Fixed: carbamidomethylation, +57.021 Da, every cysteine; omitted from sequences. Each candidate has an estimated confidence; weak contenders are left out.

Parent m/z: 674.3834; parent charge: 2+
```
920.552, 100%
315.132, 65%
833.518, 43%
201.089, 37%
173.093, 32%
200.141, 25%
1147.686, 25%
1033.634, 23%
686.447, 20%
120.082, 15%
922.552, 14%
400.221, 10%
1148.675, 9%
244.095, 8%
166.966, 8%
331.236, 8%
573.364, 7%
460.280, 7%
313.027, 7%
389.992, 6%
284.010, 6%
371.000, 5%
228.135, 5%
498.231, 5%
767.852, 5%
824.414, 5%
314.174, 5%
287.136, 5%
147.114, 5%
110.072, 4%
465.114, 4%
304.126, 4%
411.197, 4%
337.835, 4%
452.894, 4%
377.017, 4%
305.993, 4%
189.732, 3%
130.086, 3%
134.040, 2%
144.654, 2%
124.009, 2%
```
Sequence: AENLSFLLEALK, firm, 99%
PTMs: none | Formula: C62H102N14O19 | Monoisotopic mass: 1346.7446 Da | Mass error: +5.7 ppm | Explained intensity: 78% | Backbone bonds with an ion: 9 of 11 | Protein's organism: Homo sapiens | Precursor neutral mass: 1346.752 Da | Order taken from the database: A1-E2, A10-L11
Interpreted peaks: 147.114 [y1+ +K], 331.236 [y3+ +AL], 460.280 [y4+ +E], 573.364 [y5+ +L], 686.447 [y6+ +L], 833.518 [y7+ +F], 920.552 [y8+ +S], 1033.634 [y9+ +L], 1147.686 [y10+ +N], 201.089 [b2+ +AE], 315.132 [b3+ +N], 130.086 [y1-NH3+], 173.093 [a2+], 287.136 [a3+], 200.141 [internal-NL-CO], 228.135 [internal-NL], 244.095 [internal-EN], 314.174 [internal-LEA], 120.082 [immonium F]

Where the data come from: Organism: Homo sapiens. The experiment used HCD for fragmentation.